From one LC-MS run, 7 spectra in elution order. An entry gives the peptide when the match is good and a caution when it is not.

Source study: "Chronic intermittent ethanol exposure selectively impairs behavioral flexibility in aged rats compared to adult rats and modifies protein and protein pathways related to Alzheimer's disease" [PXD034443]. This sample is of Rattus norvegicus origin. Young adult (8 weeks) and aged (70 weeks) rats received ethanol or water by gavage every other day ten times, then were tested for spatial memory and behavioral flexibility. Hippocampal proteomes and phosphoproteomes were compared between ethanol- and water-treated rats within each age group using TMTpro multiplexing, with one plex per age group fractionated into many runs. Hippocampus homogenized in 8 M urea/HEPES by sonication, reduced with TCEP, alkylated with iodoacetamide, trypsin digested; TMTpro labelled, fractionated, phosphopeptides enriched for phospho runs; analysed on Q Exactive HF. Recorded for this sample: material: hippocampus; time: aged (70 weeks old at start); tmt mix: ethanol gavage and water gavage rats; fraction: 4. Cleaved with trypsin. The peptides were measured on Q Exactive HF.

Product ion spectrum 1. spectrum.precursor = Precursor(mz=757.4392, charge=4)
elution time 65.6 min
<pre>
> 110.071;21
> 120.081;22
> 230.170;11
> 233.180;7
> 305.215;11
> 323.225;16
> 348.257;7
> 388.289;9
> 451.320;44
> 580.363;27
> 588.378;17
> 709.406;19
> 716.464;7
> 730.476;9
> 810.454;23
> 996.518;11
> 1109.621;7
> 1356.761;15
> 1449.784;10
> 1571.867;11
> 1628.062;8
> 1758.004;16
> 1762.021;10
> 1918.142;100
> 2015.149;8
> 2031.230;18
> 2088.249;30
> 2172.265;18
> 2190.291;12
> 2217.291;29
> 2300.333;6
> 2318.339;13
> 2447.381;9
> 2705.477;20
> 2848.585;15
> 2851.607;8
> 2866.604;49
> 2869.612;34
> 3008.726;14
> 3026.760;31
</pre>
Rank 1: (tmtpro)-QRPEVIK(tmtpro)PVFDLGETEEK(tmtpro), probability 90%
Measured neutral mass: 3025.728 Da
Interpreted peaks:
- imm F, 120.08
- whole tag, 305.22
- y1, 451.32
- y2, 580.36
- y3, 709.41
- y4, 810.45
- y6, 996.52
- b11, 1918.14
- b12, 2031.23
- b13, 2088.25
- b14, 2217.29
- b15-H2O, 2300.33
- b15, 2318.34
- b16, 2447.38

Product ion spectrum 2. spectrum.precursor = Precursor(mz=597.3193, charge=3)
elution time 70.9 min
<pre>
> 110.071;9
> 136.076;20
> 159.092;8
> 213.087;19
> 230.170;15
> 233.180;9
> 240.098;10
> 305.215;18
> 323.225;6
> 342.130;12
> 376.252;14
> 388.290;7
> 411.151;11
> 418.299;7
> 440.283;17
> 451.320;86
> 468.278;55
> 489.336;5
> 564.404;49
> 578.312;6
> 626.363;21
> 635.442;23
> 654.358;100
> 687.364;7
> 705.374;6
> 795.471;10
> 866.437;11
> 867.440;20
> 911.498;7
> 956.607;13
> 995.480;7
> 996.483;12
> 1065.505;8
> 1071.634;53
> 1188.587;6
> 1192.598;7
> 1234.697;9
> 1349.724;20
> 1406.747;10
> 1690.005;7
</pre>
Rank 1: (tmtpro)-YWPDEC(cam)ALK(tmtpro), probability 99%
Measured neutral mass: 1788.936 Da
Interpreted peaks:
- imm Y, 136.08
- imm W, 159.09
- int(PD), 213.09
- whole tag, 305.22
- int(PDE), 342.13
- a1, 440.28
- y1, 451.32
- b1, 468.28
- y2, 564.40
- a2, 626.36
- y3, 635.44
- b2, 654.36
- y4, 795.47
- b4, 866.44
- b5, 995.48

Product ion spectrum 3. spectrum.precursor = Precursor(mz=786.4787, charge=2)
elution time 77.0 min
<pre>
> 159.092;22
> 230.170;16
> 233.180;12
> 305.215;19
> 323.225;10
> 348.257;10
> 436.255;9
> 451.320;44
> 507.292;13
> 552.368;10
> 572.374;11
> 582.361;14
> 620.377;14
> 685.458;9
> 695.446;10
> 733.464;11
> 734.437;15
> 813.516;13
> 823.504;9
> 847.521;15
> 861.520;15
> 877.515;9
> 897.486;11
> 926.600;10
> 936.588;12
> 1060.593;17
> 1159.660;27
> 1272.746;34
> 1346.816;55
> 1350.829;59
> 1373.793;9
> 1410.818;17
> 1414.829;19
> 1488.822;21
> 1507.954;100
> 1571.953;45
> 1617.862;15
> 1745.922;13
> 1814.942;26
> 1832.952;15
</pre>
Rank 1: (tmtpro)-MAILQIM(ox)K(tmtpro), probability 55%; alternatively (tmtpro)-M(ox)AILQIMK(tmtpro), probability 30%
Positional isomers that this scan does not fully resolve.
Measured neutral mass: 1570.943 Da
Interpreted peaks, taking the likeliest candidate:
- whole tag, 305.22
- b1, 436.26
- y1, 451.32
- b2, 507.29
- b3, 620.38
- b4, 733.46
- b5, 861.52
- p, 1571.95

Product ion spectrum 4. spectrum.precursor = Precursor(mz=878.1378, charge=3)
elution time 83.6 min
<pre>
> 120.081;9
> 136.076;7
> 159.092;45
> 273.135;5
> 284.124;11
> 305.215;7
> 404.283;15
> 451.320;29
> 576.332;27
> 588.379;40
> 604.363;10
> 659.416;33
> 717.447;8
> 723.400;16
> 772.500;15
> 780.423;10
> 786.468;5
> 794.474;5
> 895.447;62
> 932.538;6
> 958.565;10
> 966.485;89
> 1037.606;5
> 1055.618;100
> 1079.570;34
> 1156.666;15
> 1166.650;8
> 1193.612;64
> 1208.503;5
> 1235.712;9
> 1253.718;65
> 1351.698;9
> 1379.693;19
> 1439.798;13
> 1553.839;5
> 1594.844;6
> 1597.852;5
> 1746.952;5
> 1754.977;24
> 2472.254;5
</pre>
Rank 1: (tmtpro)-VGDFGDAINWPTPGEIAHK(tmtpro), probability 99%
Measured neutral mass: 2631.392 Da
Interpreted peaks:
- imm F, 120.08
- imm W, 159.09
- int(PGE), 284.12
- whole tag, 305.22
- b1, 404.28
- y1, 451.32
- b3, 576.33
- y2, 588.38
- y3, 659.42
- b4, 723.40
- y4, 772.50
- b5, 780.42
- b6, 895.45
- y6, 958.57
- b7, 966.49
- y7-H2O, 1037.61
- y7, 1055.62
- b8, 1079.57
- y8, 1156.67
- b9, 1193.61
- y9-H2O, 1235.71
- y9, 1253.72
- a10, 1351.70
- b10, 1379.69
- y10, 1439.80
- y11, 1553.84

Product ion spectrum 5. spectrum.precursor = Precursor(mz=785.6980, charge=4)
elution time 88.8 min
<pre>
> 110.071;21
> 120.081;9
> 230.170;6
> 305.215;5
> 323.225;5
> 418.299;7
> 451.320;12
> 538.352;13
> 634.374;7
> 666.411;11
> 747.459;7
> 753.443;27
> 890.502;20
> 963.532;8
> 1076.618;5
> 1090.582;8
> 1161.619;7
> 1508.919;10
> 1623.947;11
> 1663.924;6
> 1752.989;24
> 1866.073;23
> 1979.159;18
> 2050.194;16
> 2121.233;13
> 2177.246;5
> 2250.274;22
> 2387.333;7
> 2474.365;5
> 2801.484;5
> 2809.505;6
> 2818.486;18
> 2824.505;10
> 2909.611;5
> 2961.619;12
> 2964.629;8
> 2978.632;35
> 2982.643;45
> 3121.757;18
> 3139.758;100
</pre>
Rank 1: (tmtpro)-LSEITDLK(tmtpro)DELLAAEHSQSK(tmtpro), probability 99%
Measured neutral mass: 3138.763 Da
Interpreted peaks:
- imm H, 110.07
- whole tag, 305.22
- b1, 418.30
- y1, 451.32
- y2, 538.35
- b3, 634.37
- y3, 666.41
- b4, 747.46
- y4, 753.44
- y5, 890.50
- b6, 963.53
- b7, 1076.62
- y7, 1090.58
- y8, 1161.62
- b8, 1508.92
- b9, 1623.95
- b10, 1752.99
- b11, 1866.07
- b12, 1979.16
- b13, 2050.19
- b14, 2121.23
- y14, 2177.25
- b15, 2250.27
- b16, 2387.33
- b17, 2474.37
- p, 3139.76

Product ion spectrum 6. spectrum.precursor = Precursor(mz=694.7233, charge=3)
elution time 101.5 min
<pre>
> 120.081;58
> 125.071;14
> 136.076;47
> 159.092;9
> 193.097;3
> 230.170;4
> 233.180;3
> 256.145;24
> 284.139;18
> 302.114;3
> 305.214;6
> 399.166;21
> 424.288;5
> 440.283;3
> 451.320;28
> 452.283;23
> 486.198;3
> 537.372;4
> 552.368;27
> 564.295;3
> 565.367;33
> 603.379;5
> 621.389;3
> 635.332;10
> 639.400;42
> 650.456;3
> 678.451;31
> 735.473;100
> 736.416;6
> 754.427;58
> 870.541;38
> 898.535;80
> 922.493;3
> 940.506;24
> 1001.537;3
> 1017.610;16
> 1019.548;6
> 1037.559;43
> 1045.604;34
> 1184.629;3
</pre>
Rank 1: (tmtpro)-FLLGYFPWDSTK(tmtpro), probability 99%
Measured neutral mass: 2081.148 Da
Interpreted peaks:
- imm F, 120.08
- imm Y, 136.08
- imm W, 159.09
- int(PW-CO), 256.15
- int(PW), 284.14
- int(WD), 302.11
- whole tag, 305.21
- int(PWD), 399.17
- a1, 424.29
- y1, 451.32
- b1, 452.28
- int(PWDS), 486.20
- a2, 537.37
- y2, 552.37
- b2, 565.37
- y3-H2O, 621.39
- y3, 639.40
- a3, 650.46
- b3, 678.45
- b4, 735.47
- y4-H2O, 736.42
- y4, 754.43
- a5, 870.54
- b5, 898.54
- y5-H2O, 922.49
- y5, 940.51
- a6, 1017.61
- y6-H2O, 1019.55
- y6, 1037.56
- b6, 1045.60
- y7, 1184.63

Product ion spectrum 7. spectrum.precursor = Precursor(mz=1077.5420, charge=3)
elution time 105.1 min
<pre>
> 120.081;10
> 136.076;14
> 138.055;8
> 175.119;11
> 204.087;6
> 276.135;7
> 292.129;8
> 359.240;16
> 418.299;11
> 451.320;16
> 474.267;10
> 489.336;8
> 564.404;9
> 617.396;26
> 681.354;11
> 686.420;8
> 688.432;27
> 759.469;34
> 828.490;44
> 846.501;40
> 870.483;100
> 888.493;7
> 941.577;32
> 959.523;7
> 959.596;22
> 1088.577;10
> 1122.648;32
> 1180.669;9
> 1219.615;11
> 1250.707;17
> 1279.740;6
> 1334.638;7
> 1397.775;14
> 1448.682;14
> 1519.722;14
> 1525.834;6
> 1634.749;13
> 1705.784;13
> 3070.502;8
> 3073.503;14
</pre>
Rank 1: (tmtpro)-LAQAASLYQFQADANDMEAW(ox)LVDALR, probability 95%
Measured neutral mass: 3229.604 Da
Interpreted peaks:
- imm F, 120.08
- imm Y, 136.08
- y1, 175.12
- int(QF), 276.14
- int(YQ), 292.13
- y3, 359.24
- b1, 418.30
- y4, 474.27
- b2, 489.34
- b3, 617.40
- y6, 686.42
- b4, 688.43
- b5, 759.47
- b6-H2O, 828.49
- b6, 846.50
- y7-H2O, 870.48
- y7, 888.49
- b7-H2O, 941.58
- y8, 959.52
- y9, 1088.58
- b8, 1122.65
- y10, 1219.62
- b9, 1250.71
- y11, 1334.64
- b10, 1397.78
- y12, 1448.68
- y13, 1519.72
- b11, 1525.83
- y14, 1634.75
- y15, 1705.78